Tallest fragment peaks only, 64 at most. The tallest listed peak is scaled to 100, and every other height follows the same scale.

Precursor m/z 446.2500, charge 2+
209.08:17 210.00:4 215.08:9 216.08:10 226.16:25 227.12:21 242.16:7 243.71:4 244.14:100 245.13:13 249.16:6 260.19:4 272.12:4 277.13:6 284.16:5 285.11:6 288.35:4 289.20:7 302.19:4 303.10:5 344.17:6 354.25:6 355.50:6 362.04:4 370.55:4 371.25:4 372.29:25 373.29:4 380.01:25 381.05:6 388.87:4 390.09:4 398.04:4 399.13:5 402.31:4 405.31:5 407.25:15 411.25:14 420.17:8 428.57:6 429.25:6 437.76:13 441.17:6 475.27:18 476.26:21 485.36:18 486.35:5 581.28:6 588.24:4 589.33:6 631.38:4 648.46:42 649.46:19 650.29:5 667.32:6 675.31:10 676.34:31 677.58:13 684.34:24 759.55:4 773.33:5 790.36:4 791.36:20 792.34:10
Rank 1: DQYLKPK (0.99)
Calculated mass: 890.4862 Da; Share of listed intensity explained: 38%; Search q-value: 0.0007
Peak assignments: 216.08 (a2); 226.16 (b2-H2O or y2-H2O); 244.14 (b2 or y2); 354.25 (y3-H2O); 372.29 (y3); 373.29 (y3 isotope); 390.09 (b3-NH3); 407.25 (b3); 485.36 (y4); 486.35 (y4 isotope); 648.46 (y5); 649.46 (y5 isotope)

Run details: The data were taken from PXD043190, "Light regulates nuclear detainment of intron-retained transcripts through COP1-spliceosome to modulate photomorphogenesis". The analysed material came from Arabidopsis thaliana. Recorded for this sample: genotype: DCS5 overexpression (YFP tag); treatment: immunoprecipitation bait DCS5 (YFP tag). Protein digestion was performed with trypsin. The fragmentation method was HCD, and the measurements were made on Orbitrap Fusion. Fragment m/z values are accurate only to about 0.5.